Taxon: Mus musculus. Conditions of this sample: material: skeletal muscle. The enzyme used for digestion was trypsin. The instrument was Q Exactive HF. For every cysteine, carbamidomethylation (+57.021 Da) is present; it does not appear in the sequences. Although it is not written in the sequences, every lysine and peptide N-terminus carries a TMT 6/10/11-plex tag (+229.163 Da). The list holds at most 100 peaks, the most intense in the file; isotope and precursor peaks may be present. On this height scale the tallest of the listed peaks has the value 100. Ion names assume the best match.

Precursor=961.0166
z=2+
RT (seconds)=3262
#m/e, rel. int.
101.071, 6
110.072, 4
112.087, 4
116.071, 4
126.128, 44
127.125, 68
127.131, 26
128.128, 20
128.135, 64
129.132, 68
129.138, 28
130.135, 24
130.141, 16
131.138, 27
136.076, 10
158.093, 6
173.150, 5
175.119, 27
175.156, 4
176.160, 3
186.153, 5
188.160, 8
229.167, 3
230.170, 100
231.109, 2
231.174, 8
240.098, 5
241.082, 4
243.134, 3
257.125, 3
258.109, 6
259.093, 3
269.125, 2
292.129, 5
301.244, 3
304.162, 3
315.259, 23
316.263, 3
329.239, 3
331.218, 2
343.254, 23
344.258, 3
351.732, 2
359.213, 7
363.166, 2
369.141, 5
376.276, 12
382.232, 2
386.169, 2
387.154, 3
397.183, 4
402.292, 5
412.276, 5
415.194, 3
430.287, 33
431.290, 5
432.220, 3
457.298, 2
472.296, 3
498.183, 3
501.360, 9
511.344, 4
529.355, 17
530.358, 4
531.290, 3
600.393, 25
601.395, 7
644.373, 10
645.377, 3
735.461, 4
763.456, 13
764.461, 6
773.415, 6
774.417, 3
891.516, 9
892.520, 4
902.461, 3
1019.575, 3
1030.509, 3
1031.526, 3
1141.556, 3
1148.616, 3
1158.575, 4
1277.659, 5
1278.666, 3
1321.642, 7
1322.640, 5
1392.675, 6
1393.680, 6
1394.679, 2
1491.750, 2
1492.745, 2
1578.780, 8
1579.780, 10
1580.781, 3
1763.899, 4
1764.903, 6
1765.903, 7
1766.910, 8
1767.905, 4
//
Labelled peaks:
mz,ion
101.07,imm. Q
112.09,imm. R-NH3
126.13,reporter
127.13,reporter
127.13,reporter
128.13,reporter
128.14,reporter
129.13,reporter
129.14,reporter
130.14,reporter
130.14,reporter
131.14,reporter
136.08,imm. Y
158.09,y1-NH3
175.12,y1
230.17,intact tag
231.17,intact tag M+1
240.10,internal-QE-H2O
241.08,internal-EE-H2O
243.13,internal-EL
257.13,internal-QQ
258.11,internal-QE
259.09,internal-EE
292.13,internal-YQ
304.16,y2
315.26,a1
316.26,a1 M+1
343.25,b1
344.26,b1 M+1
363.17,internal-AYQ
369.14,internal-QEE-H2O
386.17,internal-QQE
387.15,internal-QEE
402.29,a2
412.28,b2-H2O
415.19,y3-NH3
430.29,b2
431.29,b2 M+1
432.22,y3
501.36,a3
511.34,b3-H2O
529.36,b3
530.36,b3 M+1
531.29,y4
600.39,b4
601.40,b4 M+1
644.37,y5
645.38,y5 M+1
735.46,a5
763.46,b5
764.46,b5 M+1
773.42,y6
774.42,y6 M+1
891.52,b6
892.52,b6 M+1
902.46,y7
1019.58,b7
1030.51,y8
1141.56,y9-NH3
1148.62,b8
1158.58,y9
1277.66,b9
1278.67,b9 M+1
1321.64,y10
1322.64,y10 M+1
1392.68,y11
1393.68,y11 M+1
1394.68,y11 M+2
1491.75,y12
1492.75,y12 M+1
1578.78,y13
1579.78,y13 M+1
1580.78,y13 M+2
Sequence: ISVAYQQEELVQER [confident]
Elemental formula: C81[13C]4H138N21[15N]O28 | Calculated mass: 1920.0155 Da | Precursor mass error: +1.6 ppm | Bonds covered: 13 of 13 | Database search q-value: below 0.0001 | Order not fixed by the main ion series: none